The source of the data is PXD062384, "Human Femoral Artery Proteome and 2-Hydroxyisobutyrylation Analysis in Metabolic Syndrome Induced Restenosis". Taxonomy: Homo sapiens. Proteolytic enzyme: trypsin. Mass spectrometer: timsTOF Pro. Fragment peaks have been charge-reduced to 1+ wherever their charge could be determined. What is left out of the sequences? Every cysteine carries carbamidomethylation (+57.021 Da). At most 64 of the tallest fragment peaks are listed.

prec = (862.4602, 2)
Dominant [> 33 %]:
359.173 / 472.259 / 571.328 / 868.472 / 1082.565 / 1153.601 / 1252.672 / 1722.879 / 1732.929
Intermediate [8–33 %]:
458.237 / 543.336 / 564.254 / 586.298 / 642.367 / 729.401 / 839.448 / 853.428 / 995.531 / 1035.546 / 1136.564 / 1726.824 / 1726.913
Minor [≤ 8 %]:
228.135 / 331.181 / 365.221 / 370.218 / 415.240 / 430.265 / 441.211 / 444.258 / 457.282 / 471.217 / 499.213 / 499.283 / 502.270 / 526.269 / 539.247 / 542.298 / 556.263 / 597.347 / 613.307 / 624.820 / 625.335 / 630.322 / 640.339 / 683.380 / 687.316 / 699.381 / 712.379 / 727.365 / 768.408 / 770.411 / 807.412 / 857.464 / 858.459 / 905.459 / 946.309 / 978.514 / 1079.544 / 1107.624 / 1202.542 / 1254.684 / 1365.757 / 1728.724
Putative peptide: NIMLVASQPALQGPER
Estimated confidence: 0.99
Mods: none
Molecular formula: C74H126N22O23S
Calculated monoisotopic mass: 1722.9087 Da
Precursor mass error: -1.6 ppm
Matched intensity: 51%
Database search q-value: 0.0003
From protein: Basement membrane-specific heparan sulfate proteoglycan core protein (HSPG2, P98160)
Precursor neutral mass: 1722.906 Da
Termini: one end was not made by the enzyme
Fragment matches:
458.24: y(4)
586.30: y(5)
699.38: y(6)
770.41: y(7)
995.53: y(9)
1082.57: y(10)
1153.60: y(11)
1252.67: y(12)
1365.76: y(13)
683.38: y(13)²⁺
228.14: b(2)
359.17: b(3)
472.26: b(4)
571.33: b(5)
642.37: b(6)
729.40: b(7)
857.46: b(8)
441.21: y(4)-NH3
978.51: y(9)-NH3
1136.56: y(11)-NH3
625.34: b(6)-NH3
712.38: b(7)-NH3
839.45: b(8)-H2O
331.18: a(3)
543.34: a(5)
415.24: int. MLVA